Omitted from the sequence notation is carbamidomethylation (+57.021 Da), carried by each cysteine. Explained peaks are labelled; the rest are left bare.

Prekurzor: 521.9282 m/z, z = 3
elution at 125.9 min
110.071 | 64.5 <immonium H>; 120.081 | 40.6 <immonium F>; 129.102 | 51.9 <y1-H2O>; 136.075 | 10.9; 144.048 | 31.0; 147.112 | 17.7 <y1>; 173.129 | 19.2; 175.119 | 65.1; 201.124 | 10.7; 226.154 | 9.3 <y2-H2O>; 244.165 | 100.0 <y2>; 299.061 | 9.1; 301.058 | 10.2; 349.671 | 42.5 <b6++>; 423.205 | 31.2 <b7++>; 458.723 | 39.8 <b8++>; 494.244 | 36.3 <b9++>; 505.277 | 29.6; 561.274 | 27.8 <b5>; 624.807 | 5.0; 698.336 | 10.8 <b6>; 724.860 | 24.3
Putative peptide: RGEFAHFAAFADPK
Assignment confidence: confident
Mods: none; Molecular formula: C73H102N20O19; Monoisotopic mass: 1562.7630 Da; Precursor error: -0.2 ppm; Intensity explained: 69%; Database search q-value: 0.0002; Protein match: Malto-oligosyltrehalose trehalohydrolase (treZ, Q88FN8); Residues: 440-453; Taxon: Pseudomonas putida; Measured neutral mass: 1562.763 Da; Order taken from the database: R1-A5, F10-D12

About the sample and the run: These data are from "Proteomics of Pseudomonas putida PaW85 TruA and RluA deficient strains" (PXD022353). The sample derives from Pseudomonas putida KT2440. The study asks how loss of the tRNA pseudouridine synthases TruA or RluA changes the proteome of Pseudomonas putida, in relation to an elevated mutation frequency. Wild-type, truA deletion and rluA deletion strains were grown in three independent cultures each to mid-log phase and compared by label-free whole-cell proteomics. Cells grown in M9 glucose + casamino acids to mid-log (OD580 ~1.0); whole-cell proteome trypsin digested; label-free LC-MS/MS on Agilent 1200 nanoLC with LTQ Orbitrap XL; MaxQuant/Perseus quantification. Experimental condition: strain: PaW85 (KT2440 isogenic); material: whole cells; genotype: wild type; medium: M9 glucose + casamino acids; time: mid-log phase. The enzyme used for digestion was trypsin. The data come from LTQ Orbitrap XL.